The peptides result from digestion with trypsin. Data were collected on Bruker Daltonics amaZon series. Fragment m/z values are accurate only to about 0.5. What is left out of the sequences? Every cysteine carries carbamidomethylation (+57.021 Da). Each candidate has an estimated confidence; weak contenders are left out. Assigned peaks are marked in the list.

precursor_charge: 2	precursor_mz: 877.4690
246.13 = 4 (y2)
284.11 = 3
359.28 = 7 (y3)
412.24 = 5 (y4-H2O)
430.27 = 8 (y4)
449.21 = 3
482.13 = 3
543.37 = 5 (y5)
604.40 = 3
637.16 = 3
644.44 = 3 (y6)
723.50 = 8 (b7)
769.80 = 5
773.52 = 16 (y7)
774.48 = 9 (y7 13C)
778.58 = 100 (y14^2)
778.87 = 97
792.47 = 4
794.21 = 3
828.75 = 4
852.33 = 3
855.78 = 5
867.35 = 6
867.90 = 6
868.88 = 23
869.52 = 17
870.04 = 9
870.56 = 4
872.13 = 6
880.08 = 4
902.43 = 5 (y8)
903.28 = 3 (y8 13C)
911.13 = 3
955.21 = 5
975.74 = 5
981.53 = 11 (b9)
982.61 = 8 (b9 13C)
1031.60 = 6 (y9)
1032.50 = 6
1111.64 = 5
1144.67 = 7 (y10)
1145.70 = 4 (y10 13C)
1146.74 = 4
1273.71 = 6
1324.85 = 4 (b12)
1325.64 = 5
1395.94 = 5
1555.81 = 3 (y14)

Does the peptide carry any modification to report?
The answer is no.

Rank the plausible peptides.
VVPADKLEEETLALAR (confidence 0.99)

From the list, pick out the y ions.
y2, y3, y4, y5, y6, y7, y8, y9, y10 and y14.

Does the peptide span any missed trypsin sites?
The number of missed sites is 1: after K6.

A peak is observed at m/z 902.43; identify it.
m/z 902.43 corresponds to y8, i.e. the last 8 residues (EETLALAR), charge 1+.

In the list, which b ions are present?
b7, b9 and b12.